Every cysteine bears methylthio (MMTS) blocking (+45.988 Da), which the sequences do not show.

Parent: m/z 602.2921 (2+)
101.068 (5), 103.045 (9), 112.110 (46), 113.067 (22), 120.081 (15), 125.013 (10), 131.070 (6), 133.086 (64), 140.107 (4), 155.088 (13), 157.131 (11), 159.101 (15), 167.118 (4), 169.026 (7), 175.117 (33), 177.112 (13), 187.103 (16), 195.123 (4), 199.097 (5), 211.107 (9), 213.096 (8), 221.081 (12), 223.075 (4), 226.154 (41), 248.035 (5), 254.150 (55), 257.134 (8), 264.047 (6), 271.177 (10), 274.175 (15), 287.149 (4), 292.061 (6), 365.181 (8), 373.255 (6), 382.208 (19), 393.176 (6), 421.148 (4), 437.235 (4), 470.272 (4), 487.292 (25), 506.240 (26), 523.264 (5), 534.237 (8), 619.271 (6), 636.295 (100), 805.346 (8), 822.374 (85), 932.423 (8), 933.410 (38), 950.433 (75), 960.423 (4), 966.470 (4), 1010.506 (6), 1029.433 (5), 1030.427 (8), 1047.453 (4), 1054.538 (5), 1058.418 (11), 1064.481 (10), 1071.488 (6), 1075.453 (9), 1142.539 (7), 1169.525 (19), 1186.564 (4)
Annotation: 175.117 is y1; 373.255 is y3; 636.295 is y5; 822.374 is y6; 950.433 is y7; 1064.481 is y8; 140.107 is b1; 254.150 is b2; 382.208 is b3; 470.272 is y4-NH3; 619.271 is y5-NH3; 805.346 is y6-NH3; 933.410 is y7-NH3; 1047.453 is y8-NH3; 365.181 is b3-NH3; 226.154 is a2; 264.047 is int(CN)
Top hit: (+26.02)-LNQWCNVVR
Chance of being right: 80%
Close rivals: anything else, probability 20%

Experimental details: Sample source (organism): Arabidopsis thaliana. Sample details: extract: anti-GFP immunoprecipitation. The proteins were cleaved with trypsin. Acquisition instrument: Orbitrap Exploris 480.